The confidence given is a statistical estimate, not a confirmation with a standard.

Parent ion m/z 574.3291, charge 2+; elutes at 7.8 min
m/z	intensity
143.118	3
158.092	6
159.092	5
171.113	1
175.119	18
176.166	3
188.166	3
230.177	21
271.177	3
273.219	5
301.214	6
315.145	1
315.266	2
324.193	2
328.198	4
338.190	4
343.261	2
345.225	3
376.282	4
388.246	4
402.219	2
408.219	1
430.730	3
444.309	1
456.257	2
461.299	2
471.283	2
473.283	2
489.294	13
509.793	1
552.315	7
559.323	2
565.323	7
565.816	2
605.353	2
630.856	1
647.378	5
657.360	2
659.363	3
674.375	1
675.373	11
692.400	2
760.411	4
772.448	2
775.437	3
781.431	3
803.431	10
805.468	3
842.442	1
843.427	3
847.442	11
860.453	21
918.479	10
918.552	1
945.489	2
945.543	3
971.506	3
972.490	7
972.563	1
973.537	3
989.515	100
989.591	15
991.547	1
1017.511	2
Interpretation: [TMT6plex]-ASTWQGIR (99%)
Monoisotopic mass: 1146.6348 Da | Precursor mass error: +7.7 ppm | Cleavages seen: 7 of 7 | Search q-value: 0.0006 | Observed mass: 1146.644 Da | Residues whose order the peaks leave open: none
Peak annotations:
860.45	b(6)
175.12	y(1)
489.29	b(3)
847.44	y(7)
675.37	b(4)
803.43	b(5)
565.32	precursor-H2O^2
158.09	y(1)-NH3
159.09	immonium W
647.38	a(4)
328.20	y(3)-NH3
388.25	b(2)
760.41	y(6)
843.43	b(6)-NH3
973.54	b(7)
659.36	y(5)
271.18	y(2)-NH3
345.23	y(3)
945.54	a(7)
775.44	a(5)
565.82	precursor-NH3^2
456.26	y(4)-NH3
471.28	b(3)-H2O
461.30	a(3)
473.28	y(4)
657.36	b(4)-H2O
842.44	b(6)-H2O

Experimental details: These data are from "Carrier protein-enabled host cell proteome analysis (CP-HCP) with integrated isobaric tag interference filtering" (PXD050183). The biological material was derived from Escherichia coli. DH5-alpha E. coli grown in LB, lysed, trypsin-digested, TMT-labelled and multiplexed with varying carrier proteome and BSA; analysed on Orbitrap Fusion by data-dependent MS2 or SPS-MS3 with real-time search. The sample: strain: DH5-alpha; material: cell lysate digest; medium: LB broth. The protease here was trypsin. Note that the data were acquired on Orbitrap Fusion with HCD fragmentation.